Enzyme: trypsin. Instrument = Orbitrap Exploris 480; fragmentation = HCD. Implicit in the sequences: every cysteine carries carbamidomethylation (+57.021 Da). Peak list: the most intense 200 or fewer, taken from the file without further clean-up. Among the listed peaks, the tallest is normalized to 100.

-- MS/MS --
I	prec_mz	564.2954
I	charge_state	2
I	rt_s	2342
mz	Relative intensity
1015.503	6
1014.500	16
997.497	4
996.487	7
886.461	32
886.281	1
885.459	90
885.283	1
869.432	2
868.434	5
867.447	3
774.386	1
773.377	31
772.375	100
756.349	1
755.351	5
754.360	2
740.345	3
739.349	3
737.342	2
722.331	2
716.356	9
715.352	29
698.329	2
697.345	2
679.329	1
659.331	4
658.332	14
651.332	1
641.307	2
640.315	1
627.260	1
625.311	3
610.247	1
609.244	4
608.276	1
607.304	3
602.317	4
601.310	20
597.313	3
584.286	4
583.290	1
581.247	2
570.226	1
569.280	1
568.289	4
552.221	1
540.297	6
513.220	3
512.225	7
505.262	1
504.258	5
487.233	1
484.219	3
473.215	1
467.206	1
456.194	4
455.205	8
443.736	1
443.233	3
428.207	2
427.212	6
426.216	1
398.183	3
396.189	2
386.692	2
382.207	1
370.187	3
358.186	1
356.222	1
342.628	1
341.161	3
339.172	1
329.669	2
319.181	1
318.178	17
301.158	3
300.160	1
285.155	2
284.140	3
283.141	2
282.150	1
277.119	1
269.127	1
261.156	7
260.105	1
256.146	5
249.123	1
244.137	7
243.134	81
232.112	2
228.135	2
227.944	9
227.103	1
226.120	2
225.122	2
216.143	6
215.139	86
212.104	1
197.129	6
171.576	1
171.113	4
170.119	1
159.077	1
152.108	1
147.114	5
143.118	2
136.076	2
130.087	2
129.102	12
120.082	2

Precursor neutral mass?
1126.576 Da, i.e. (m/z − 1.00728) × 2.

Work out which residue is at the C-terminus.
Lysine (K).

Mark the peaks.
129.10 y(1)-H2O, 130.09 y(1)-NH3, 143.12 int. LG-CO, 147.11 y(1), 171.11 int. LG, 212.10 int. GGP, 215.14 a(2), 216.14 a(2) iso1, 225.12 b(2)-H2O, 228.14 int. LGG, 243.13 b(2), 244.14 b(2) iso1, 256.15 int. PW-CO, 261.16 y(2), 269.13 int. GGGP, 284.14 int. PW, 285.16 int. LGGG, 301.16 y(5)²⁺, 318.18 y(3), 319.18 y(3) iso1, 329.67 y(6)²⁺, 341.16 int. GPW, 356.22 b(3), 386.69 y(8)²⁺, 398.18 int. GGPW, 443.23 y(9)²⁺, 443.74 y(9)²⁺ iso1, 455.21 int. PWGN, 487.23 y(4)-NH3, 504.26 y(4), 505.26 y(4) iso1, 584.29 y(5)-NH3, 601.31 y(5), 602.32 y(5) iso1, 641.31 y(6)-NH3, 658.33 y(6), 659.33 y(6) iso1, 698.33 y(7)-NH3, 715.35 y(7), 716.36 y(7) iso1, 755.35 y(8)-NH3, 756.35 y(8)-NH3 iso1, 772.38 y(8), 773.38 y(8) iso1, 774.39 y(8) iso2, 868.43 y(9)-NH3, 869.43 y(9)-NH3 iso1, 885.46 y(9), 886.46 y(9) iso1, 996.49 y(10)-H2O, 997.50 y(10)-H2O iso1, 1014.50 y(10), 1015.50 y(10) iso1

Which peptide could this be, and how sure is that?
* LELGGGPWGNK (99%)

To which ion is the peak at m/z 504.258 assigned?
m/z 504.258 is due to y(4), that is, the last 4 residues (WGNK), charge 1+.

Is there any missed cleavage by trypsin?
Missed sites: 0.